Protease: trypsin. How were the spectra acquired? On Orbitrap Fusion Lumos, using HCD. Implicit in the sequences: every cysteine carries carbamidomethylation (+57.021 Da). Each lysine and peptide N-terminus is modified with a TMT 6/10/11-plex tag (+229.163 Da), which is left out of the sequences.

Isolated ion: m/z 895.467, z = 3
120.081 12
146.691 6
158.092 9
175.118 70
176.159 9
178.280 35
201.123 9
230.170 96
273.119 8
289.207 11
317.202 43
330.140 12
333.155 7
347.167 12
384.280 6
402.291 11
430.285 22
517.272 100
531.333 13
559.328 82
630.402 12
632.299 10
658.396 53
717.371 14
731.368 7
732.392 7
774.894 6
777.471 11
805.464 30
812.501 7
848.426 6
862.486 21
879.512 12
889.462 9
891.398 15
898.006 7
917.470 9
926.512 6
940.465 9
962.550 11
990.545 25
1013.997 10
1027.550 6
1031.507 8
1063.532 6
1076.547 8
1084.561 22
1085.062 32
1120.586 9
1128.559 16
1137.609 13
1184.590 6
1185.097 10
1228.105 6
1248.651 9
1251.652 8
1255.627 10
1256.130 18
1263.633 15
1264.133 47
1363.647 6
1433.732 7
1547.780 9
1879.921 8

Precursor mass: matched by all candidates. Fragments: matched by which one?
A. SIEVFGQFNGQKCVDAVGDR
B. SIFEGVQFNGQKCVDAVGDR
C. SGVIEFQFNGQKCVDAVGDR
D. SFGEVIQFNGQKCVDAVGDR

A, peptide SIEVFGQFNGQKCVDAVGDR. Per candidate, the matched b and y ions number 26 for A, 19 for B, 18 for C and 18 for D.

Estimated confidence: very strong, 99%
Labelled peaks: imm(F) = 120.081, y1-NH3+ = 158.092, y1+ = 175.118, tag ion = 230.170, y2-NH3+ = 273.119, a1+ = 289.207, b1+ = 317.202, y3-NH3+ = 330.140, int(FGQ) = 333.155, y3+ = 347.167, a2+ = 402.291, b2+ = 430.285, y5+ = 517.272, a3+ = 531.333, b3+ = 559.328, a4+ = 630.402, y6+ = 632.299, b4+ = 658.396, y11++ = 717.371, y7+ = 731.368, int(KCVD) = 732.392, a5+ = 777.471, b5+ = 805.464, b6+ = 862.486, parent-H2O+++ = 889.462, y8+ = 891.398, y15++ = 940.465, a7+ = 962.550, b7+ = 990.545, y16++ = 1013.997, y17++ = 1063.532, b15++ = 1084.561, b15++ 13C = 1085.062, b8-NH3+ = 1120.586, b8+ = 1137.609, y19++ = 1184.590, y19++ 13C = 1185.097, y9+ = 1248.651, b9+ = 1251.652, b19++ = 1255.627, b19++ 13C = 1256.130, y11+ = 1433.732, y12+ = 1547.780, y15+ = 1879.921